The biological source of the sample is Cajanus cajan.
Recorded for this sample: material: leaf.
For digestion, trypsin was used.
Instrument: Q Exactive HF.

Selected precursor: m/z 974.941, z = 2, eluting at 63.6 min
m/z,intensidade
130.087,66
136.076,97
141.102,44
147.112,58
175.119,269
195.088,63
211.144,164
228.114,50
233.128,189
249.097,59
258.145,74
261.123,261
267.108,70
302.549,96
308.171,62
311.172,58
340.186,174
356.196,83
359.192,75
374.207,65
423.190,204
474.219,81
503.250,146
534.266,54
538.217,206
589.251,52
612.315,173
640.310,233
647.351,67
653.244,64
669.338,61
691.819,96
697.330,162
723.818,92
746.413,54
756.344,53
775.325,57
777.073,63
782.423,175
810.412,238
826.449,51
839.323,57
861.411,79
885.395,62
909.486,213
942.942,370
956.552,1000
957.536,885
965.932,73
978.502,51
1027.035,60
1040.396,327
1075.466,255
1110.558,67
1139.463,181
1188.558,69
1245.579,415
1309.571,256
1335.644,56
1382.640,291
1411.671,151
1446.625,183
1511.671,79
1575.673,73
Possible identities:
  YPIEHGIVSNWDDM[Oxidation]EK, 99%
Theoretical neutral mass: 1947.8673 Da; Explained intensity: 66%; Stretches of unproven order: Y1-P2, S9-N10, M14-E15
Fragment annotation: y1-NH3 (130.087) | immonium Y (136.076) | y1 (147.112) | a2 (233.128) | y2-H2O (258.145) | b2 (261.123) | int HGI (308.171) | int PIE (340.186) | b3-H2O (356.196) | y3-CH4SO (359.192) | b3 (374.207) | y3 (423.190) | y4-CH4SO (474.219) | b4 (503.250) | int PIEHG (534.266) | y4 (538.217) | a5 (612.315) | b5 (640.310) | int PIEHGI (647.351) | y5 (653.244) | a6 (669.338) | y12-CH4SO 2+ (691.819) | b6 (697.330) | y12 2+ (723.818) | y6-CH4SO (775.325) | a7 (782.423) | b7 (810.412) | y6 (839.323) | b8 (909.486) | prec-CH4SO 2+ (942.942) | prec-H2O 2+ (965.932) | b9-H2O (978.502) | y8 (1040.396) | y9-CH4SO (1075.466) | b10 (1110.558) | y9 (1139.463) | y10-CH4SO (1188.558) | y11-CH4SO (1245.579) | y11 (1309.571) | y12-CH4SO (1382.640) | b12 (1411.671) | y12 (1446.625) | y13-CH4SO (1511.671) | y13 (1575.673)